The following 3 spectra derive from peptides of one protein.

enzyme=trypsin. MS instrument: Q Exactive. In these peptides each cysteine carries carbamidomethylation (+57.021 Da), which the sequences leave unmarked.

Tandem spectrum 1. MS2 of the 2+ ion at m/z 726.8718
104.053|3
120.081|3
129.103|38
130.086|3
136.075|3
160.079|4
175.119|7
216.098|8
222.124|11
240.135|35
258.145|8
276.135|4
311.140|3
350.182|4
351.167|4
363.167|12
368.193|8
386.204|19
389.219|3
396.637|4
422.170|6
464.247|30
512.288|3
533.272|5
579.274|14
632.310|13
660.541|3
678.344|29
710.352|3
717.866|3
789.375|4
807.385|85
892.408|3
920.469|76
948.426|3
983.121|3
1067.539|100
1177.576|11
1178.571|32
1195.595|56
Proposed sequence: EKQFIEVDTTSR (0.99)
Identified fragments:
104.053|3 [unassigned]
120.081|3 [imm F]
129.103|38 [unassigned]
130.086|3 [unassigned]
136.075|3 [unassigned]
160.079|4 [unassigned]
175.119|7 [y1]
216.098|8 [unassigned]
222.124|11 [unassigned]
240.135|35 [b2-H2O]
258.145|8 [b2]
276.135|4 [internal-QF]
311.140|3 [unassigned]
350.182|4 [unassigned]
351.167|4 [unassigned]
363.167|12 [unassigned]
368.193|8 [b3-H2O]
386.204|19 [b3]
389.219|3 [internal-QFI]
396.637|4 [unassigned]
422.170|6 [unassigned]
464.247|30 [y4]
512.288|3 [unassigned]
533.272|5 [b4]
579.274|14 [y5]
632.310|13 [unassigned]
660.541|3 [unassigned]
678.344|29 [y6]
710.352|3 [unassigned]
717.866|3 [prec-H2O++]
789.375|4 [y7-H2O]
807.385|85 [y7]
892.408|3 [unassigned]
920.469|76 [y8]
948.426|3 [unassigned]
983.121|3 [unassigned]
1067.539|100 [y9]
1177.576|11 [y10-H2O]
1178.571|32 [y10-NH3]
1195.595|56 [y10]

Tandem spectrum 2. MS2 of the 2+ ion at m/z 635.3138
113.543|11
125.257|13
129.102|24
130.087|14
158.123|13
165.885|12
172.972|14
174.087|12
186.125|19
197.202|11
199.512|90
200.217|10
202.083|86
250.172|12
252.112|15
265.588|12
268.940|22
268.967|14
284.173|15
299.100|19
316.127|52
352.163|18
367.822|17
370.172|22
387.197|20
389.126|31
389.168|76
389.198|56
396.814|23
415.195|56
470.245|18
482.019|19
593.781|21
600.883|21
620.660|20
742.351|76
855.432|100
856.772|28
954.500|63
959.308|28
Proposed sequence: NSNVINETNHK (0.99)
Identified fragments:
113.543|11 [unassigned]
125.257|13 [unassigned]
129.102|24 [y1-H2O]
130.087|14 [y1-NH3]
158.123|13 [unassigned]
165.885|12 [unassigned]
172.972|14 [unassigned]
174.087|12 [a2]
186.125|19 [unassigned]
197.202|11 [unassigned]
199.512|90 [unassigned]
200.217|10 [unassigned]
202.083|86 [b2]
250.172|12 [unassigned]
252.112|15 [internal-NH]
265.588|12 [unassigned]
268.940|22 [unassigned]
268.967|14 [unassigned]
284.173|15 [y2]
299.100|19 [b3-NH3]
316.127|52 [b3]
352.163|18 [unassigned]
367.822|17 [unassigned]
370.172|22 [unassigned]
387.197|20 [a4]
389.126|31 [unassigned]
389.168|76 [unassigned]
389.198|56 [unassigned]
396.814|23 [unassigned]
415.195|56 [b4]
470.245|18 [unassigned]
482.019|19 [unassigned]
593.781|21 [unassigned]
600.883|21 [unassigned]
620.660|20 [unassigned]
742.351|76 [y6]
855.432|100 [y7]
856.772|28 [unassigned]
954.500|63 [y8]
959.308|28 [unassigned]

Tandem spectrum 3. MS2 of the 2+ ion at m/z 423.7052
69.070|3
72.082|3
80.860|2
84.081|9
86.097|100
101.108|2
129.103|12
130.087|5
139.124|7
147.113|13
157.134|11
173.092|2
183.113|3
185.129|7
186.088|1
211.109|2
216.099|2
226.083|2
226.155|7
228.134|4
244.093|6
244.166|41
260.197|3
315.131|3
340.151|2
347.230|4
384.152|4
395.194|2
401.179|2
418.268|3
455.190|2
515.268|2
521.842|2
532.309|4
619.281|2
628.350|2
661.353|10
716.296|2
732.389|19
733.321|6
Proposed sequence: INEMDPK (0.99)
Identified fragments:
69.070|3 [unassigned]
72.082|3 [unassigned]
80.860|2 [unassigned]
84.081|9 [imm K-NH3]
86.097|100 [imm L/I]
101.108|2 [imm K]
129.103|12 [y1-H2O]
130.087|5 [y1-NH3]
139.124|7 [unassigned]
147.113|13 [y1]
157.134|11 [unassigned]
173.092|2 [unassigned]
183.113|3 [unassigned]
185.129|7 [unassigned]
186.088|1 [unassigned]
211.109|2 [b2-NH3]
216.099|2 [internal-NE-CO]
226.083|2 [internal-NE-H2O]
226.155|7 [y2-H2O]
228.134|4 [b2]
244.093|6 [internal-NE]
244.166|41 [y2]
260.197|3 [unassigned]
315.131|3 [unassigned]
340.151|2 [b3-NH3]
347.230|4 [unassigned]
384.152|4 [unassigned]
395.194|2 [unassigned]
401.179|2 [unassigned]
418.268|3 [unassigned]
455.190|2 [unassigned]
515.268|2 [unassigned]
521.842|2 [unassigned]
532.309|4 [unassigned]
619.281|2 [y5]
628.350|2 [unassigned]
661.353|10 [unassigned]
716.296|2 [y6-NH3]
732.389|19 [unassigned]
733.321|6 [y6]
Likely interfering peptide: IAENASIK, 2+, precursor 423.24. Ions: 185.129 = b2; 260.197 = y2; 347.230 = y3; 418.268 = y4; 532.309 = y5; 661.353 = y6; 732.389 = y7

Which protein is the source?
Protein HflC (hflC, A0AAE6M656, Treponema phagedenis).

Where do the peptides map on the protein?
INEMDPK (6-12), EKQFIEVDTTSR (97-108), NSNVINETNHK (154-164).

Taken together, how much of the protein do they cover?
30 of 337 residues; coverage 9%.